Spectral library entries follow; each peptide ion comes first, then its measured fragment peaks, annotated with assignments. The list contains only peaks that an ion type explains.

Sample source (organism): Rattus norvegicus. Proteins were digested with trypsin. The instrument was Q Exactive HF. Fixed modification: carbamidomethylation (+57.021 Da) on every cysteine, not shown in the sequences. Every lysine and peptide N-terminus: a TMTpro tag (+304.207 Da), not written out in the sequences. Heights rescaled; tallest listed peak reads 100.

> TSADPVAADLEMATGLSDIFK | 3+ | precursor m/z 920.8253
'169.133': 4 int PV-CO, '197.128': 2 int PV, '201.123': 5 int LS, '229.118': 4 int DL, '243.134': 8 int LE
'258.108': 13 int AAD, '268.165': 4 int PVA, '300.155': 2 int ADL, '305.214': 4 cleaved tag, '316.150': 2 int LSD
'343.197': 2 int ATGL, '358.161': 7 int DLE, '371.192': 2 int AADL, '373.171': 2 int GLSD, '406.262': 4 b_1
'429.197': 5 int ADLE, '451.319': 37 y_1, '454.229': 14 int PVAAD, '493.294': 2 b_2, '564.331': 8 b_3
'598.388': 62 y_2, '679.358': 91 b_4, '711.472': 22 y_3, '776.410': 49 b_5, '826.499': 23 y_4
'847.483': 10 a_6, '857.467': 2 b_6-H2O, '875.478': 100 b_6, '895.519': 3 y_5-H2O, '913.530': 45 y_5
'946.515': 96 b_7, '1017.552': 63 b_8, '1026.615': 12 y_6, '1083.636': 25 y_7, '1114.569': 3 b_9-H2O
'1132.579': 72 b_9, '1166.673': 2 y_8-H2O, '1184.683': 16 y_8, '1237.711': 3 y_9-H2O, '1245.664': 37 b_10
'1255.721': 8 y_9, '1368.750': 2 y_10-H2O, '1374.706': 36 b_11, '1386.761': 4 y_10, '1505.747': 8 b_12
'1515.804': 2 y_11, '1576.783': 5 b_13, '1677.832': 2 b_14, '1716.840': 2 b_15-H2O
Match probability: 99%

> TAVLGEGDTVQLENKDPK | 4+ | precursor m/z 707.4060
'187.071': 11 int GE, '217.082': 4 int DT, '228.134': 4 int VQ, '244.093': 4 int EN, '256.093': 8 int GDT-H2O
'274.103': 6 int GDT, '300.155': 3 int LGE, '305.214': 8 cleaved tag, '359.120': 7 int GEGD, '406.262': 6 b_1
'451.319': 11 y_1, '477.299': 23 b_2, '548.373': 100 y_2, '576.367': 79 b_3, '662.379': 8 int NKD
'663.400': 12 y_3, '676.395': 3 int ENK, '689.451': 67 b_4, '746.473': 41 b_5, '791.421': 14 int ENKD
'847.520': 3 a_6, '875.515': 35 b_6, '932.537': 12 b_7, '1032.564': 15 y_13-NH3²⁺, '1047.562': 17 b_8
'1130.603': 29 b_9-H2O, '1148.611': 30 b_9, '1209.744': 23 y_5, '1229.669': 8 b_10-H2O, '1247.681': 8 b_10
'1321.768': 4 y_6-NH3, '1338.787': 36 y_6, '1451.870': 35 y_7, '1562.904': 20 y_8-NH3, '1579.929': 34 y_8
'1678.998': 9 y_9, '1780.046': 5 y_10, '1952.096': 4 y_12
Match probability: 99%